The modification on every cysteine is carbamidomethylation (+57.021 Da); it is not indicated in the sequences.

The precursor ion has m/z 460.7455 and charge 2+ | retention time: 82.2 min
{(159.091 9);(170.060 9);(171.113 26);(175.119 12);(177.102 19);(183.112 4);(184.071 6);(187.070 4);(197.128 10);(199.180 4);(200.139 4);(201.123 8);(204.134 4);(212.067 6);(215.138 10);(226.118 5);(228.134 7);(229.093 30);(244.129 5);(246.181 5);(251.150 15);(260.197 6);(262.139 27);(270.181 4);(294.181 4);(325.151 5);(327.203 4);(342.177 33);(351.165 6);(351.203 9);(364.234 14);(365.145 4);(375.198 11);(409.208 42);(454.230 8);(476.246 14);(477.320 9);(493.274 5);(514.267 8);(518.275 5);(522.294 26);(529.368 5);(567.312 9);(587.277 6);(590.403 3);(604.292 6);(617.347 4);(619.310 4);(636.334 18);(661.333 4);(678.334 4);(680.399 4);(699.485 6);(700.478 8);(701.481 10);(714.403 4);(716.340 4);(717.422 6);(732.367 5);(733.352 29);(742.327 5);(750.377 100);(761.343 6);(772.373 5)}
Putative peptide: GINNLFDK
How sure: secure
Also possible: nothing close
Modified residues: none
Share of listed intensity explained: 51%
Bond coverage: 5 of 7
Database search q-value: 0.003
Protein match: Outer membrane protein c (oprC, O66812)
Protein's organism: Aquifex aeolicus
Measured neutral mass: 919.476 Da
Cleavage: one end was not made by the enzyme
Order not shown by the fragments: G1-I2, D7-K8
Fragment ions:
750.377,y6
409.208,y3
342.177,int INN
229.093,int NN
733.352,y6-17
262.139,y2
171.113,b2
522.294,y4
636.334,y5
228.134,int IN
732.367,y6-18
244.129,y2-18
619.310,y5-17
200.139,int IN-28

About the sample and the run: The origin of the sample is Aquifex aeolicus. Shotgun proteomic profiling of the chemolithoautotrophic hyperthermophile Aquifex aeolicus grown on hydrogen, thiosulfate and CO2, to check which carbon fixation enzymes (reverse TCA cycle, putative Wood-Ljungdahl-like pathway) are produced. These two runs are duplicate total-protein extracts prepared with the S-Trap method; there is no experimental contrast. Conditions of this sample: strain: VF5; material: cells; medium: SME mineral medium with thiosulfate under H2/CO2; time: late exponential phase; extract: total protein extract (5% SDS), S-Trap digestion. Enzyme used for proteolysis: trypsin. Fragmentation by HCD; spectra measured on Q Exactive.